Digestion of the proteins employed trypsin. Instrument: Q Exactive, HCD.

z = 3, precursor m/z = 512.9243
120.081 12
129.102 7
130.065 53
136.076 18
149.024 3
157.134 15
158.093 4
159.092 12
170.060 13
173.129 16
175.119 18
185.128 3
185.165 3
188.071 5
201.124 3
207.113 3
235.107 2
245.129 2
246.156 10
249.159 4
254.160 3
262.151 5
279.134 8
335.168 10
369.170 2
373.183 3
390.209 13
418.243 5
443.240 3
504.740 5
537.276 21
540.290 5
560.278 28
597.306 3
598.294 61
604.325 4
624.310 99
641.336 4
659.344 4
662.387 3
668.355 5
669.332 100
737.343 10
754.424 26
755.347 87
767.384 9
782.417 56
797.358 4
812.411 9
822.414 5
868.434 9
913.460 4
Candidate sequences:
  RPGTADAIMSFQSR - 99%
Modified residues: none | Molecular formula: C64H105N21O21S | Calculated monoisotopic mass: 1535.7515 Da | Precursor error: -0.3 ppm | Bonds covered: 9 of 13 | Neutral mass: 1535.751 Da | Peptide ends: one end was not made by the enzyme | Order taken from the database: R1-P2, G3-D6
Peak annotations:
669.332,b7
624.310,y5
755.347,y6
598.294,b6
782.417,b8
754.424,a8
537.276,y4
175.119,y1
157.134,int AI-CO
390.209,y3
120.081,immonium F
335.168,b7^2
737.343,y6-H2O
868.434,y7
262.151,y2
158.093,y1-NH3
641.336,a7
913.460,b9
373.183,y3-NH3
254.160,b2
207.113,int SF-CO
185.128,int AI
369.170,y6-H2O^2
235.107,int SF